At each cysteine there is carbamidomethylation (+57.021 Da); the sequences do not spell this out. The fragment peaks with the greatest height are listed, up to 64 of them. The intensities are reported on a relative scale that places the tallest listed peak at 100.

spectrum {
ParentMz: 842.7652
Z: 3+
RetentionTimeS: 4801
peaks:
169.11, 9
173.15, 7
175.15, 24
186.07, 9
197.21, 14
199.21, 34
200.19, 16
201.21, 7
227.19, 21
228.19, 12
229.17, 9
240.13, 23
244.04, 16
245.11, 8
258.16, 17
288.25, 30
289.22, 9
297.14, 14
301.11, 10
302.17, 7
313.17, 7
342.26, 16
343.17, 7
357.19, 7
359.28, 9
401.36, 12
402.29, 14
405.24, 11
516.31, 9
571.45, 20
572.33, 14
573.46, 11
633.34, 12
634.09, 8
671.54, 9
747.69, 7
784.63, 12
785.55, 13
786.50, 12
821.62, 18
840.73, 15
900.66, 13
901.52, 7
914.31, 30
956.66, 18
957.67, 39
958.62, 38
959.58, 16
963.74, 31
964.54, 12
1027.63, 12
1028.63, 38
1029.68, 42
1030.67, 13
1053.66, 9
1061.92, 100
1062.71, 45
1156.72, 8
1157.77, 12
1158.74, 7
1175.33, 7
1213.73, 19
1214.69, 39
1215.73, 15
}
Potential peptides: {"LSGM[Oxidation]PVVFWLDTERPHEVELR": 0.99}
PTMs: oxidation on M4 | Error: +0.0 ppm | Matched intensity: 29% | Bonds covered: 10 of 20 | Source protein: Isocitrate dehydrogenase [NADP] (MSMEG_1654, A0QSZ3) | Position in protein: 482-502 | Observed mass: 2525.274 Da
Fragment matches: 173.15 [a2], 175.15 [y1], 240.13 [b3-H2O], 258.16 [b3], 288.25 [y2], 405.24 [b4], 516.31 [y4], 633.34 [y10++], 747.69 [y12++], 840.73 [y13++], 914.31 [y14++], 963.74 [y15++], 1061.92 [y17++]

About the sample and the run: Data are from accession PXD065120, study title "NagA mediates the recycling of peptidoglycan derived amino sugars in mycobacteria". The sample comes from Mycolicibacterium smegmatis. Protein digestion was performed with trypsin. Source instrument: Orbitrap Fusion. Fragments were measured at unit resolution, so match them within 0.5 m/z.